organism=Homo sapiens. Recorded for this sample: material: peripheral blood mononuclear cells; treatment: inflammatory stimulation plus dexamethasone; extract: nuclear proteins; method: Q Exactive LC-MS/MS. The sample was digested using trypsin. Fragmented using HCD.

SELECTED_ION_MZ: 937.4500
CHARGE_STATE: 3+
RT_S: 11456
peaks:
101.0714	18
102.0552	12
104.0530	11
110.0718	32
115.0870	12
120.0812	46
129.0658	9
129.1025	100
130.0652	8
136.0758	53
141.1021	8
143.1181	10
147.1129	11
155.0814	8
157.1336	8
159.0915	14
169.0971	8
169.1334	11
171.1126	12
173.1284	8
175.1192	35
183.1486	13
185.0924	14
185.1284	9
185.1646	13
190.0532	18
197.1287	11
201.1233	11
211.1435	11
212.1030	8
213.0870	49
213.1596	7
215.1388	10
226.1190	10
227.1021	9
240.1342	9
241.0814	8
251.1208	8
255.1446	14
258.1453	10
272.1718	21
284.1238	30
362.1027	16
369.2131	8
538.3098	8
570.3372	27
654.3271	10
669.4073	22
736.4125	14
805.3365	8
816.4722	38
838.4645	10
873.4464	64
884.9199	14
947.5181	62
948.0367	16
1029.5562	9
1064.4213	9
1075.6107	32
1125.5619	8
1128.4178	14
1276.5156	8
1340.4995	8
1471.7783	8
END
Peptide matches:
1. (+42.01)-M(+15.99)NGALDHSDQPDPDAIKMFVGQIPR, high
Molecular formula: C120H188N34O40S2; Monoisotopic mass: 2809.3163 Da; Precursor mass error: +4.2 ppm; Share of listed intensity explained: 38%; Bonds covered: 9 of 24; Protein: CUGBP Elav-like family member 2 (CELF2, O95319); Protein positions: 25-49; Taxon: Homo sapiens
Ion assignments:
- y8, 947.52
- imm(F), 120.08
- y7, 816.47
- y1, 175.12
- imm(H), 110.07
- y9, 1075.61
- internal PDA, 284.12
- y5, 570.34
- y6, 669.41
- y2, 272.17
- imm(Q), 101.07
- b1, 190.05
- y2-NH3, 255.14
- y13++, 736.41
- imm(M), 104.05
- y9++, 538.31